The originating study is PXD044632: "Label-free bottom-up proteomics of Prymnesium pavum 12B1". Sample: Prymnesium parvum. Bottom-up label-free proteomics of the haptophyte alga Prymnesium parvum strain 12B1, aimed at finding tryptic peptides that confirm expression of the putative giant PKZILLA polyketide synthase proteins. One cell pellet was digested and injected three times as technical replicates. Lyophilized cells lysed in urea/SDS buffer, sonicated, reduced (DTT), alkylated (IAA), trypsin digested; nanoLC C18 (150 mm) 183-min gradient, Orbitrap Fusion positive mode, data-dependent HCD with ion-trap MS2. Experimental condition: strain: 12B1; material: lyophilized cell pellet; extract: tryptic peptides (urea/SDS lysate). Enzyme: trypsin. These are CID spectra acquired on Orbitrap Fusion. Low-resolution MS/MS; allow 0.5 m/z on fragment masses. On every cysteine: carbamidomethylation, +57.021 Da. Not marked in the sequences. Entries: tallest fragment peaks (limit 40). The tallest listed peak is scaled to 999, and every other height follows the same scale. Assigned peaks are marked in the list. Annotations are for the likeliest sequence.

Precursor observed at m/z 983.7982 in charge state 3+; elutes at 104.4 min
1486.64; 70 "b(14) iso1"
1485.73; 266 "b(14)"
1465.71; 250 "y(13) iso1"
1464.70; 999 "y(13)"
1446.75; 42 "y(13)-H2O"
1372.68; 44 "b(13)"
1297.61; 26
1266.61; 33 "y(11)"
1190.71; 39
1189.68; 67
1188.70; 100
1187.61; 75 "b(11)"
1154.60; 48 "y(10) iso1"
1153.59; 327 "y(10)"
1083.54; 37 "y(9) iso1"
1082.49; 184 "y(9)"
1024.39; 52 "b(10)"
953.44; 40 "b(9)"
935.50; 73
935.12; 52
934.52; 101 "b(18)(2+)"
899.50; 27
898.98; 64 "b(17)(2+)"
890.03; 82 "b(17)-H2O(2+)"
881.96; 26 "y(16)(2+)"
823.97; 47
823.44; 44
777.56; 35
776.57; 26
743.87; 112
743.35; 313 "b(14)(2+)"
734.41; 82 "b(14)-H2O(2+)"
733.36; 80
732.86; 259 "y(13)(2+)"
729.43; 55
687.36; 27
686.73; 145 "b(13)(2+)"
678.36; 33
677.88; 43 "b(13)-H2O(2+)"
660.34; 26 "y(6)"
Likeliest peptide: TDHQAISEAAYANIPTIAFCDTDSPLK [good]
Chemical formula: C128H197N33O45S; Precursor error: -4.6 ppm; Share of listed intensity explained: 81%; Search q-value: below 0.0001; Source protein: Small ribosomal subunit protein uS2 (AB1Y20_013968, A0AB34IFM7); Position in protein: 130-156; Residues the ladder does not order: T1-A9, A12-N13, P15-T16, F19-D21, T22-K27